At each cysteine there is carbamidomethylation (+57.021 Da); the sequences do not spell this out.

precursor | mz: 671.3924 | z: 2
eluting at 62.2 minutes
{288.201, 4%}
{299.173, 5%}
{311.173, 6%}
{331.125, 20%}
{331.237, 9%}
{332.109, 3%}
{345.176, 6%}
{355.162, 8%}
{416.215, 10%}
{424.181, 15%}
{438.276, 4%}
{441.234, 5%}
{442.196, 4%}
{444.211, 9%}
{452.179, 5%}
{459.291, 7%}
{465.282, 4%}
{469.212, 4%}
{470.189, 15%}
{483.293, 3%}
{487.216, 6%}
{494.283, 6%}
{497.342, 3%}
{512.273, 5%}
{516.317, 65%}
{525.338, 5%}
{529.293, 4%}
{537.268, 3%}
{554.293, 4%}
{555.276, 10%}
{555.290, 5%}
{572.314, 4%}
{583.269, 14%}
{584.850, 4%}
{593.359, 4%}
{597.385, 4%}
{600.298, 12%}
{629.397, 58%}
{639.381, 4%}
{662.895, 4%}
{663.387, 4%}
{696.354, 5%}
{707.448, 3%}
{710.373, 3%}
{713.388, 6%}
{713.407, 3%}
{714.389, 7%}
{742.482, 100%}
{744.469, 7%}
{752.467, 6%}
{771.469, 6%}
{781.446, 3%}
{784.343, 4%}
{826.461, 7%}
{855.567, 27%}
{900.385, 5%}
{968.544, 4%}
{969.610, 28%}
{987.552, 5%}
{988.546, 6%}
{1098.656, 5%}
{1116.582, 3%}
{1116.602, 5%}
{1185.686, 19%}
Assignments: y3 +LAK at 331.237, y4 +Q at 459.291, y5 +G at 516.317, y6 +L at 629.397, y7 +L at 742.482, y8 +I at 855.567, y9 +N at 969.610, y10 +E at 1098.656, y11 +S at 1185.686, b5 at 487.216, b6 +I at 600.298, b7 +L at 713.388, b8 +L at 826.461, b4-H2O at 355.162, b5-NH3 at 470.189, b6-NH3 at 583.269, b7-NH3 at 696.354, LGQ internal at 299.173, SEN internal at 331.125, SENI internal at 444.211
Interpretation: GVSENILLGQLAK
Reliability: secure
Modifications: none; Calculated monoisotopic mass: 1340.7664 Da; Backbone bonds with an ion: 9 of 12; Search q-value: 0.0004; Observed mass: 1340.770 Da; Residues the ladder does not order: G1-V2, L11-K13

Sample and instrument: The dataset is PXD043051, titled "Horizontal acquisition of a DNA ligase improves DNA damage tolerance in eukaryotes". The sample derives from Adineta vaga. Recorded for this sample: material: whole animal soluble protein extract. Protease for the digest: trypsin. The instrument in this experiment was timsTOF Pro.